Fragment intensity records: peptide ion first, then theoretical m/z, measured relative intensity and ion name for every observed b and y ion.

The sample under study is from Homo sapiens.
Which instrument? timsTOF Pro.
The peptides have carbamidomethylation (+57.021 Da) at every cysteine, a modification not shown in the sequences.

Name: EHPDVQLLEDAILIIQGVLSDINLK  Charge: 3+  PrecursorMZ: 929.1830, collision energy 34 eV
602.351 : 41.2 [y5]
624.299 : 64.1 [b11^2]
680.841 : 82.4 [b12^2]
689.383 : 66.4 [y6]
737.383 : 58.8 [b13^2]
793.925 : 94.7 [b14^2]
802.467 : 51.9 [y7]
850.467 : 48.9 [b15^2]
901.535 : 9.2 [y8]
914.496 : 100.0 [b16^2]
943.007 : 48.1 [b17^2]
958.557 : 35.9 [y9]
1049.083 : 67.9 [b19^2]
1061.526 : 18.3 [b9]
1086.615 : 48.9 [y10]

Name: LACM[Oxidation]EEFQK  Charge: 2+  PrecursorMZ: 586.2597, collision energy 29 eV
422.240 : 98.8 [y3]
551.282 : 68.3 [y4]
621.237 : 43.5 [b5]
680.325 : 50.9 [y5]
750.280 : 47.8 [b6]
827.360 : 100.0 [y6]
987.391 : 21.1 [y7]
1058.428 : 41.6 [y8]

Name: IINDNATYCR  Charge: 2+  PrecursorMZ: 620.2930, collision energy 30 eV
227.175 : 17.9 [b2]
335.150 : 23.8 [y2]
341.218 : 18.4 [b3]
456.245 : 19.7 [b4]
498.213 : 30.0 [y3]
570.288 : 55.5 [b5]
599.261 : 87.1 [y4]
641.325 : 20.3 [b6]
670.298 : 38.9 [y5]
784.341 : 49.2 [y6]
899.368 : 25.9 [y7]
1013.411 : 100.0 [y8]
1065.467 : 11.2 [b9]
1126.495 : 37.6 [y9]

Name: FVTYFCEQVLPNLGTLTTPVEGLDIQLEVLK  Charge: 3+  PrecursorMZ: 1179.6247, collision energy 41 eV
359.265 : 46.7 [y3]
488.308 : 100.0 [y4]
511.255 : 70.3 [b4]
601.392 : 27.9 [y5]
726.919 : 54.0 [y13^2]
777.443 : 52.7 [y14^2]
818.354 : 24.2 [b6]
827.967 : 67.9 [y15^2]
842.535 : 33.9 [y7]
935.033 : 36.4 [y17^2]
947.397 : 38.2 [b7]
1070.646 : 89.1 [y9]
1075.455 : 34.5 [b8]
1125.633 : 52.7 [y21^2]
1127.667 : 40.0 [y10]
1174.524 : 50.9 [b9]
1182.175 : 49.7 [y22^2]
1256.710 : 26.0 [y11]
1287.608 : 18.2 [b10]
1452.831 : 37.6 [y13]

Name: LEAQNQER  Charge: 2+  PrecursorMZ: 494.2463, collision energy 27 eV
243.134 : 100.0 [b2]
304.162 : 54.5 [y2]
432.220 : 54.5 [y3]
546.263 : 66.5 [y4]
674.322 : 16.5 [y5]
684.331 : 23.0 [b6]
745.359 : 88.0 [y6]
813.374 : 36.0 [b7]
874.401 : 48.0 [y7]

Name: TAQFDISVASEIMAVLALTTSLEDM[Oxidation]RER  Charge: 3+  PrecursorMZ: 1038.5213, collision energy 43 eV
301.151 : 42.3 [b3]
448.219 : 44.3 [b4]
563.246 : 40.3 [b5]
607.298 : 38.9 [y4]
676.330 : 61.8 [b6]
683.835 : 100.0 [y11^2]
763.362 : 38.3 [b7]
862.430 : 22.1 [b8]
926.469 : 61.8 [y16^2]
933.468 : 61.8 [b9]
983.011 : 72.5 [y17^2]
1091.048 : 61.1 [y19^2]
1126.567 : 36.2 [y20^2]
1219.617 : 59.7 [y22^2]
1262.626 : 15.4 [b12]